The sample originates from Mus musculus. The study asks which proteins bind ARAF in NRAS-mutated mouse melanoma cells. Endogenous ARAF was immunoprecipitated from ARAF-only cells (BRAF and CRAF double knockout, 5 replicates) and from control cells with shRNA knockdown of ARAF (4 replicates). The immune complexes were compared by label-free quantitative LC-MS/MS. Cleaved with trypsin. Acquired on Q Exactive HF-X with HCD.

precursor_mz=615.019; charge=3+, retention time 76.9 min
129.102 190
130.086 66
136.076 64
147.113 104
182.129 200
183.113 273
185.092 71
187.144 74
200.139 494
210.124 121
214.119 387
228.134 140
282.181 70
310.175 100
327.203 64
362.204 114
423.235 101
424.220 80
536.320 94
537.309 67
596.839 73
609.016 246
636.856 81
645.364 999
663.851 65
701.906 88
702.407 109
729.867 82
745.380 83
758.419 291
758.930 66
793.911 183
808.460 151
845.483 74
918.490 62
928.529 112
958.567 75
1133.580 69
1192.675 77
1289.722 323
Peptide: QVVNIPSFIVRLDSQK
Certainty: 0.99
PTMs: none
Calculated monoisotopic mass: 1842.0363 Da
Share of listed intensity explained: 74%
Bond coverage: 9 of 15
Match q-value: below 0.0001
Source protein: Small ribosomal subunit protein uS4 (Rps9, Q6ZWN5)
Order not fixed by the main ion series: Q1-V2, S7-F8, V10-D13, S14-Q15
Labelled peaks: 645.364 = y11(2+), 200.139 = a2, 214.119 = int VN, 1289.722 = y11, 609.016 = prec-18(3+), 129.102 = y1-18, 808.460 = y14(2+), 228.134 = b2, 210.124 = b2-18, 362.204 = y3, 702.407 = y12(2+) M+1, 147.113 = y1, 423.235 = b4-18, 310.175 = b3-17, 536.320 = b5-18, 701.906 = y12(2+), 636.856 = y11-17(2+), 424.220 = b4-17, 1192.675 = y10, 958.567 = y8, 845.483 = y7, 596.839 = y10(2+), 185.092 = int PS, 537.309 = b5-17, 758.930 = y13(2+), 130.086 = y1-17, 327.203 = b3